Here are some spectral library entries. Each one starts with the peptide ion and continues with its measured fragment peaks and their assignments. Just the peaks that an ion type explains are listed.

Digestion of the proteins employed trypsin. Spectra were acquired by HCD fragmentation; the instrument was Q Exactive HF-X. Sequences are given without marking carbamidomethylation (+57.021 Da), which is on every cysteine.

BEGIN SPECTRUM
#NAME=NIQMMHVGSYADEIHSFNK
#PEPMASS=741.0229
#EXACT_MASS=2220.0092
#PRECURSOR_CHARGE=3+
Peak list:
101.073: 10 = imm(Q)
110.073: 14 = imm(H)
129.104: 23 = y1-H2O
130.088: 10 = y1-NH3
136.078: 10 = imm(Y)
147.115: 21 = y1
200.142: 100 = a2
228.138: 18 = b2
356.199: 11 = b3
495.261: 14 = y4
608.280: 15 = b11-NH3++
632.320: 16 = y5
802.391: 11 = y14++
867.908: 10 = y15++
988.453: 11 = y17-H2O++
988.956: 26 = y17-NH3++
997.462: 16 = y17++
1367.644: 15 = y12
END SPECTRUM
Certainty: 0.95